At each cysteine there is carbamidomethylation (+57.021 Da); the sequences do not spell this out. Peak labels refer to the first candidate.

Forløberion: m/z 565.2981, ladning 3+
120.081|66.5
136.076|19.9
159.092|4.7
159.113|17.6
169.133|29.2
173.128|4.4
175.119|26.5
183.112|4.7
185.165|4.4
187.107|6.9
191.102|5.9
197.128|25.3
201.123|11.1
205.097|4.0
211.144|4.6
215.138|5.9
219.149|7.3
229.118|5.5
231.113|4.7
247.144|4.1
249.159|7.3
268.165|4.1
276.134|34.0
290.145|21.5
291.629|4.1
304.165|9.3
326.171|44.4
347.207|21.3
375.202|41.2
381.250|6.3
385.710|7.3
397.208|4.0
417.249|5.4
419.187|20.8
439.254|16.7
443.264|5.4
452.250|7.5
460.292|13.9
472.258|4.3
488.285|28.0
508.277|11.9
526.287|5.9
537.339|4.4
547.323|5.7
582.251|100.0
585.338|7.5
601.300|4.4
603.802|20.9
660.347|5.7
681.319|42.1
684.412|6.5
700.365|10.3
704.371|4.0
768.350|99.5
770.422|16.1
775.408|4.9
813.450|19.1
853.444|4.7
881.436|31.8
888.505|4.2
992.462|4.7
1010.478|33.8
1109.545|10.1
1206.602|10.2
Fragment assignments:
582.251 y4+
768.350 y6+
120.081 imm(F)
326.171 internal PVE
681.319 y5+
375.202 b4+
276.134 b3+
1010.478 y8+
881.436 y7+
169.133 internal PV-CO
488.285 b5+
175.119 y1+
197.128 internal PV
290.145 y2+
347.207 a4+
603.802 y10++
419.187 y3+
136.076 imm(Y)
813.450 b8+
159.113 internal SV-CO
439.254 internal IPVE
460.292 a5+
201.123 internal IS
1206.602 y10+
1109.545 y9+
304.165 internal GFV
585.338 b6+
219.149 internal FV-CO
187.107 internal SV
684.412 b7+
526.287 internal PVEIS
660.347 y11++
229.118 internal VE
417.249 internal GFVI
183.112 internal IS-H2O
992.462 y8-H2O+
211.144 internal IP
173.128 internal IS-CO
247.144 internal FV
291.629 y4++
205.097 internal GF
Suggested sequence: AGFVIPVEISVYEDR (99%)
Chemical formula: C78H120N18O24; Theoretical neutral mass: 1692.8723 Da; Error: +0.1 ppm; Intensity explained: 86%; Backbone bonds with an ion: 12 of 14; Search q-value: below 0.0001; Order taken from the database: A1-F3

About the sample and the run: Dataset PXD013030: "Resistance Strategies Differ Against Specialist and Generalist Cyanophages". Experimental condition: organism: Synechococcus; treatment: uninfected. The proteins underwent trypsin digestion. Instrument and fragmentation method: Q Exactive, HCD.